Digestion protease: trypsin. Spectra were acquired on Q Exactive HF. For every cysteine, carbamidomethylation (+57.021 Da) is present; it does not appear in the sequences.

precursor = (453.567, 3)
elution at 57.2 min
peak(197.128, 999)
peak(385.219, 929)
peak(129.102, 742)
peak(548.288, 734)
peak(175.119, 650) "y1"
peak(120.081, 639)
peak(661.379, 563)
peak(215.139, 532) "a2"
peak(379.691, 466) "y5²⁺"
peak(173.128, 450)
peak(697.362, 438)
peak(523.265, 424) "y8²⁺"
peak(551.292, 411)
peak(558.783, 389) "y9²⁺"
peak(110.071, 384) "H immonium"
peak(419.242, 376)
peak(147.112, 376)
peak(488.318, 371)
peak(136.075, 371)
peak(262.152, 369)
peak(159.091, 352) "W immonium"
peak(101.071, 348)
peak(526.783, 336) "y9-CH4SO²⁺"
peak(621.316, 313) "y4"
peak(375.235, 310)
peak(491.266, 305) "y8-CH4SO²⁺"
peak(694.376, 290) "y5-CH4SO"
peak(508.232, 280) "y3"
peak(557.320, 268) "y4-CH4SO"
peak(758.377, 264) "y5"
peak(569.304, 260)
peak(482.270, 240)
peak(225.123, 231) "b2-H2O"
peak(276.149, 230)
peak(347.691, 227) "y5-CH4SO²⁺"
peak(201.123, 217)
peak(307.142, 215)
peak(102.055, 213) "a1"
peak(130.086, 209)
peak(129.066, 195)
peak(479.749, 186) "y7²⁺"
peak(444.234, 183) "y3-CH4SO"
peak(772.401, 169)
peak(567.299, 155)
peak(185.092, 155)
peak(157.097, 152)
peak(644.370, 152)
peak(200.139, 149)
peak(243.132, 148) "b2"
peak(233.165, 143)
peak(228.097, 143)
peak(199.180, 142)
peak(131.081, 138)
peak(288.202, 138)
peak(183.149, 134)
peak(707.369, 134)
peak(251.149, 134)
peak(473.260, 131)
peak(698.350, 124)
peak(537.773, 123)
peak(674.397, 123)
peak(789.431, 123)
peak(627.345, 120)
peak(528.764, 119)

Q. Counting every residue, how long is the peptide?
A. The peptide is 11 residues long.

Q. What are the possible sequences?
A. ELASSLHLWM[Oxidation]R
Probability correct: 99%
Could also be: -
Probably co-isolated: RLDPSQLEMLR/3 at m/z 453.25, with 288.202 -> y2 | 385.219 -> b3 | 419.242 -> y3 | 482.270 -> b4 | 548.288 -> y4 | 569.304 -> b5 | 697.362 -> b6 | 789.431 -> y6